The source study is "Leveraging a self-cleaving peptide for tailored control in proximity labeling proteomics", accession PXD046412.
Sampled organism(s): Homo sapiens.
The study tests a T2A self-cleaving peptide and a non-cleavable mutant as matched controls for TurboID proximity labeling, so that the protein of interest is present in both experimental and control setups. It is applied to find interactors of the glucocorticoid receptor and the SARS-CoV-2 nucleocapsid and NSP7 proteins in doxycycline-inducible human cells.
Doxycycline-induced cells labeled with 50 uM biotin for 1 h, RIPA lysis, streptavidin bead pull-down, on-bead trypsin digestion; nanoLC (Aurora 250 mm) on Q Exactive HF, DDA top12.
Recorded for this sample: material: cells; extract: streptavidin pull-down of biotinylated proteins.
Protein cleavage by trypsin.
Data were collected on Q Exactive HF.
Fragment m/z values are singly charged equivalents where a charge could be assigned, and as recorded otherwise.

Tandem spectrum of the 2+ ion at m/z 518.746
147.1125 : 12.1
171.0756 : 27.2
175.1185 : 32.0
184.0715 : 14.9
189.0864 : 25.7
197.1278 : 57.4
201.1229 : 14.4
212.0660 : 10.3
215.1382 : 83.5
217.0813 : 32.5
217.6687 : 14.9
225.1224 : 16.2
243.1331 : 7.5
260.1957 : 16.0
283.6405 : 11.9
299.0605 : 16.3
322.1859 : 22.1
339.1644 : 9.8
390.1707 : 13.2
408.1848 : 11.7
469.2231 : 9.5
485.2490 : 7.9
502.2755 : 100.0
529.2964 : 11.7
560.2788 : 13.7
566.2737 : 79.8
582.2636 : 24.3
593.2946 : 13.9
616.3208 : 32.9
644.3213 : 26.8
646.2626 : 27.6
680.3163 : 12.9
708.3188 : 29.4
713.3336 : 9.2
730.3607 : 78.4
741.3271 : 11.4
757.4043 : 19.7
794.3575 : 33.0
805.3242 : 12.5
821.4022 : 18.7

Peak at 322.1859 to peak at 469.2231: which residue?
The gap amounts to 147.0372; the matching residue is methionine (M) with oxidation at residue mass 147.0354.

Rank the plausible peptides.
EINNPM[Oxidation]FR
ID confidence: 99%

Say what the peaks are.
175.12,y(1)
215.14,a(2)
225.12,b(2)-18
243.13,b(2)
283.64,y(4)^2
322.19,y(2)
339.16,b(3)-18
469.22,y(3)
502.28,y(4)-64
566.27,y(4)
616.32,y(5)-64
680.32,y(5)
730.36,y(6)-64
794.36,y(6)

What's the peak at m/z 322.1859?
The annotation at m/z 322.1859 is y(2), which stands for the last 2 residues (FR), charge 1+.

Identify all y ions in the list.
y1, y2, y3, y4, y5 and y6.

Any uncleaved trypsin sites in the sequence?
It has none.

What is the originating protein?
U2 snRNP-associated SURP motif-containing protein (U2SURP, O15042), residues 453 to 460.